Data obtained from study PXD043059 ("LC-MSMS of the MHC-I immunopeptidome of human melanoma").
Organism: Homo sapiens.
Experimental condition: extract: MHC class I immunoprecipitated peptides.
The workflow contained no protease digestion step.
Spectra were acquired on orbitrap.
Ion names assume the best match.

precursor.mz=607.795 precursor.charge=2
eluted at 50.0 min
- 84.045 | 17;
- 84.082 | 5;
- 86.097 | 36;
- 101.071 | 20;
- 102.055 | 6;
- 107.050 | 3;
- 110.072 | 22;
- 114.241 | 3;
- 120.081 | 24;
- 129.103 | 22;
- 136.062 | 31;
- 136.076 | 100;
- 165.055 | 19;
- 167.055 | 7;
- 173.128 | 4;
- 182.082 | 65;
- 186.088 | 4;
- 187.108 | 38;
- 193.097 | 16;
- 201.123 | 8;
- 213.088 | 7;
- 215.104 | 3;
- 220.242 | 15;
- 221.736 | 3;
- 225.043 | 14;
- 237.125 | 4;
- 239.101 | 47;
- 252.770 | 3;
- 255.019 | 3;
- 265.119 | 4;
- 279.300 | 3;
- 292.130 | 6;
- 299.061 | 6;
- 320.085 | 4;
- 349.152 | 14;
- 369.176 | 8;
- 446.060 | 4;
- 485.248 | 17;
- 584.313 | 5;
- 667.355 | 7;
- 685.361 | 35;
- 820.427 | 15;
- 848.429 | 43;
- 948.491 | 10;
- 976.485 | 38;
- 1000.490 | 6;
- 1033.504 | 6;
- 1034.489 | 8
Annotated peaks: {"84.045": "immonium Q-NH3", "101.071": "immonium Q", "136.076": "immonium Y", "173.128": "int VT-CO", "182.082": "y1+", "186.088": "int QG", "187.108": "a2+", "201.123": "int VT", "215.104": "b2+", "237.125": "int TY-CO", "239.101": "y2+", "265.119": "int TY", "292.130": "int YQ", "349.152": "y3-H2O+", "485.248": "b4+", "584.313": "b5+", "667.355": "b6-H2O+", "685.361": "b6+", "820.427": "a7+", "848.429": "b7+", "948.491": "a8+", "976.485": "b8+", "1000.490": "y8+", "1033.504": "b9+"}
Match: DVNRVTYQGY, near certain, 99%
Mods: none
Chemical formula: C53H79N15O18
Monoisotopic mass: 1213.5728 Da
Share of listed intensity explained: 65%
Bond coverage: 7 of 9
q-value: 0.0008
Source protein: NF-kappa-B inhibitor alpha (NFKBIA, P25963)
Location: 242-251
Taxon: Homo sapiens
Neutral mass: 1213.575 Da